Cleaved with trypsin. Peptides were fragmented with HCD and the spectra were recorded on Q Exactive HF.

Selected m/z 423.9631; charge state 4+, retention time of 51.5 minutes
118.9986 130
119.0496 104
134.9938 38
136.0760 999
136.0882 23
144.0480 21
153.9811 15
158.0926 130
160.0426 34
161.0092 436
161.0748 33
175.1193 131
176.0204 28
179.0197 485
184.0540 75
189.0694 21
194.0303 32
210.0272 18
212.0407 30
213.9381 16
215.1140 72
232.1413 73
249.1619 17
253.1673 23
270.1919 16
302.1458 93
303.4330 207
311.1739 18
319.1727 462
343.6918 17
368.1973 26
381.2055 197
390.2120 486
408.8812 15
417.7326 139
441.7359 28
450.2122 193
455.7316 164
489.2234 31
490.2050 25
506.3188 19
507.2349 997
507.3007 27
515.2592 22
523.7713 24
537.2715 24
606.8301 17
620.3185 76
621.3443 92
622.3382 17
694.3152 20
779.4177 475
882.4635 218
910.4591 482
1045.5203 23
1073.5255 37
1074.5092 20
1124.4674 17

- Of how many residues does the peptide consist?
  It has 15 residues.

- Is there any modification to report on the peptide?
  Negative.

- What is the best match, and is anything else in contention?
  1. LRHVDTGMYLGMSGR: firm, 99%

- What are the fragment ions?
  136.0760,immonium Y
158.0926,y(1)-NH3
161.0748,int GM-CO
175.1193,y(1)
189.0694,int GM
215.1140,y(2)-NH3
232.1413,y(2)
253.1673,b(2)-NH3
270.1919,b(2)
302.1458,y(3)-NH3
311.1739,b(5)^2
319.1727,y(3)
381.2055,b(7)-H2O^2
390.2120,b(7)^2
450.2122,y(4)
455.7316,b(8)^2
489.2234,y(5)-H2O
490.2050,y(5)-NH3
506.3188,b(4)
507.2349,y(5)
537.2715,b(9)^2
620.3185,y(6)
621.3443,b(5)
779.4177,b(7)
882.4635,a(8)
910.4591,b(8)
1045.5203,a(9)
1073.5255,b(9)

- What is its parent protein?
  MIR domain-containing protein (Dvir\GJ11011, B4M4W7), residues 153 to 167.

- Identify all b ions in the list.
  b2, b4, b5, b7, b8 and b9.

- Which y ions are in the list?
  y1, y2, y3, y4, y5 and y6.